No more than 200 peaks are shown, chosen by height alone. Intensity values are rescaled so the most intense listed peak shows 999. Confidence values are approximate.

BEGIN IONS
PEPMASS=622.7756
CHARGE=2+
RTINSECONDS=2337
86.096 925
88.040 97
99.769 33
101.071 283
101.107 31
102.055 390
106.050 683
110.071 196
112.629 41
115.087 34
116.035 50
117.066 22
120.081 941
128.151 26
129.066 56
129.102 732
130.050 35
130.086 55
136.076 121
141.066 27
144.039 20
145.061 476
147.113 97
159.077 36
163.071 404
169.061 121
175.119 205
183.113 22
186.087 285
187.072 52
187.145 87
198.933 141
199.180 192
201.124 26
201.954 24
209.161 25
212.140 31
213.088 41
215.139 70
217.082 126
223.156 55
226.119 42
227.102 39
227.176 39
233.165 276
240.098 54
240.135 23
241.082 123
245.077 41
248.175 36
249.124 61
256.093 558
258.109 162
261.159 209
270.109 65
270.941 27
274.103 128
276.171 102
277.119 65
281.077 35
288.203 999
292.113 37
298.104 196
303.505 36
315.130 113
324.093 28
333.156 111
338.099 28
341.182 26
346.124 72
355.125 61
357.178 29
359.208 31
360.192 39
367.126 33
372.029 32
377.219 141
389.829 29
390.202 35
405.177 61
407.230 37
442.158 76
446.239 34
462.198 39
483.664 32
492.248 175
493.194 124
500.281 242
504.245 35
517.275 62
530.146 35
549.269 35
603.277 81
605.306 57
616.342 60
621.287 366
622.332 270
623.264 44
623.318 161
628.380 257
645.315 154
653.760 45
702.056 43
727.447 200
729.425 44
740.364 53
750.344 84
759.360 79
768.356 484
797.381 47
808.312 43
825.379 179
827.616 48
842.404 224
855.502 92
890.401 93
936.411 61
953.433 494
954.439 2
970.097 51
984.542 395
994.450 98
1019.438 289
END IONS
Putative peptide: KFTDEFGQEGS, probability 0.99
PTMs: none | Elemental formula: C54H77N13O21 | Precursor error: +0.8 ppm | Matched intensity: 35% | From protein: vesicle-fusing ATPase (G4VPD0) | Residues: 423-433 | Taxon: Schistosoma mansoni | Observed mass: 1243.537 Da
Marked peaks: 88.040 y1-H2O; 101.071 immonium Q; 101.107 a1; 102.055 immonium E; 106.050 y1; 120.081 immonium F; 145.061 y2-H2O; 163.071 y2; 248.175 a2; 274.103 y3-H2O; 276.171 b2; 292.113 y3; 315.130 int GQE; 333.156 int FGQ; 346.124 int TDE; 359.208 b3-H2O; 360.192 b3-NH3; 377.219 b3; 462.198 int EFGQ; 492.248 b4; 493.194 int FTDE; 603.277 b5-H2O; 740.364 a6; 750.344 b6-H2O; 768.356 b6; 797.381 a7; 825.379 b7; 936.411 b8-NH3; 953.433 b8; 954.439 b8 isotope
Further peaks fit a co-eluting peptide: IIEMNPNQMR, charge 2, m/z 623.31; its peaks: 175.119 y1; 227.176 b2; 645.315 y5; 759.360 y6; 890.401 y7; 1019.438 y8

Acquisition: Sample origin: Schistosoma mansoni. The enzyme used for digestion was trypsin.